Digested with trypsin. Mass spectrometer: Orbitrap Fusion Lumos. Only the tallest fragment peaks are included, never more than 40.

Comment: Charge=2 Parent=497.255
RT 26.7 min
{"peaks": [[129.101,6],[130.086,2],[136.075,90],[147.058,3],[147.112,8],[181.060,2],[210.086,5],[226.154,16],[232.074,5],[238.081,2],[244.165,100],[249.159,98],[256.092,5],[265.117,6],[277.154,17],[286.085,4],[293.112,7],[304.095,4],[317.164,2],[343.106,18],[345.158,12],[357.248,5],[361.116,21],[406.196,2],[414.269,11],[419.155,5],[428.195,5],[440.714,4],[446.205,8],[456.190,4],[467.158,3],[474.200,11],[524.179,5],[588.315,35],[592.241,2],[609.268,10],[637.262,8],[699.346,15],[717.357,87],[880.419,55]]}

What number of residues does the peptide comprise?
The peptide has 8 residues.

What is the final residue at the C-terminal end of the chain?
Lysine, i.e. K.

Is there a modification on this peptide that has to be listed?
Yes; propionamide on C4.

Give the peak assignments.
- 129.10: y(1)-H2O
- 130.09: y(1)-NH3
- 136.08: imm. Y
- 147.11: y(1)
- 226.15: y(2)-H2O
- 232.07: internal C(pam)G
- 244.17: y(2)
- 249.16: a(2)
- 265.12: internal YE-CO
- 277.15: b(2)
- 286.09: internal EC(pam)-H2O
- 293.11: internal YE
- 304.10: internal EC(pam)
- 343.11: internal EC(pam)G-H2O
- 345.16: internal C(pam)GL
- 357.25: y(3)
- 361.12: internal EC(pam)G
- 406.20: b(3)
- 414.27: y(4)
- 440.71: y(7) 2+
- 467.16: internal YEC(pam)
- 474.20: internal EC(pam)GL
- 524.18: internal YEC(pam)G
- 588.32: y(5)
- 609.27: a(5)
- 637.26: b(5)
- 699.35: y(6)-H2O
- 717.36: y(6)
- 880.42: y(7)

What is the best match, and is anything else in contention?
LYEC(pam)GLPK (prob. 0.90)

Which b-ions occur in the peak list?
b2, b3 and b5.

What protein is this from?
DNA-directed RNA polymerase subunit beta' (rpoC, A5FIJ4), residues 384 to 391.

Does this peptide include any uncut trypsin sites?
It has none.

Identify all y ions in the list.
y1, y2, y3, y4, y5, y6 and y7.